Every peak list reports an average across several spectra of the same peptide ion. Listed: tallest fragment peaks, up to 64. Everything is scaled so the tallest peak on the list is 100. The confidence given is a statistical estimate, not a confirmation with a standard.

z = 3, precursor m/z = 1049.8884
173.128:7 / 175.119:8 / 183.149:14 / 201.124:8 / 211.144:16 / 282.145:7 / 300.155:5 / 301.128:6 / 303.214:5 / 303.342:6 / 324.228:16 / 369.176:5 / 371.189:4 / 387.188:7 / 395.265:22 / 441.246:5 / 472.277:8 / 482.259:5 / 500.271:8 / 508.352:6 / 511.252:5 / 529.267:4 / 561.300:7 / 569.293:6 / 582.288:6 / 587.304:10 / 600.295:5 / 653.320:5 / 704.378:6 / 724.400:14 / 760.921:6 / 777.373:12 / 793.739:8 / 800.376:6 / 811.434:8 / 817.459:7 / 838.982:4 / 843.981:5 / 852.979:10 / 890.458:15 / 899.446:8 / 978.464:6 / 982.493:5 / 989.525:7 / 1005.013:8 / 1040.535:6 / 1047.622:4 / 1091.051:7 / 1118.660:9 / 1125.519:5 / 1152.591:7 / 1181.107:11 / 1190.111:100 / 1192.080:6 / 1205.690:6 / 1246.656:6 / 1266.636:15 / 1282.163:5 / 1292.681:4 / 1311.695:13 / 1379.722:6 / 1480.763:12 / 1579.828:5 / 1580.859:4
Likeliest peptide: QKVVSIGDINVANDLPFVLFGGM[Oxidation]NVLESR [tentative, 60%]
Peaks accounted for:
173.128:7 = ? / 175.119:8 = y1+ / 183.149:14 = ? / 201.124:8 = ? / 211.144:16 = ? / 282.145:7 = ? / 300.155:5 = ? / 301.128:6 = ? / 303.214:5 = ? / 303.342:6 = ? / 324.228:16 = ? / 369.176:5 = ? / 371.189:4 = ? / 387.188:7 = ? / 395.265:22 = ? / 441.246:5 = ? / 472.277:8 = ? / 482.259:5 = ? / 500.271:8 = ? / 508.352:6 = ? / 511.252:5 = ? / 529.267:4 = ? / 561.300:7 = ? / 569.293:6 = ? / 582.288:6 = ? / 587.304:10 = ? / 600.295:5 = ? / 653.320:5 = ? / 704.378:6 = ? / 724.400:14 = ? / 760.921:6 = ? / 777.373:12 = ? / 793.739:8 = ? / 800.376:6 = ? / 811.434:8 = ? / 817.459:7 = ? / 838.982:4 = ? / 843.981:5 = ? / 852.979:10 = ? / 890.458:15 = ? / 899.446:8 = ? / 978.464:6 = y9+ / 982.493:5 = ? / 989.525:7 = y18-NH3++ / 1005.013:8 = ? / 1040.535:6 = ? / 1047.622:4 = ? / 1091.051:7 = ? / 1118.660:9 = ? / 1125.519:5 = y10+ / 1152.591:7 = y21-NH3++ / 1181.107:11 = ? / 1190.111:100 = ? / 1192.080:6 = ? / 1205.690:6 = ? / 1246.656:6 = ? / 1266.636:15 = ? / 1282.163:5 = ? / 1292.681:4 = ? / 1311.695:13 = ? / 1379.722:6 = ? / 1480.763:12 = ? / 1579.828:5 = ? / 1580.859:4 = ?

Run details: This one is from Escherichia coli. Fragmentation by HCD.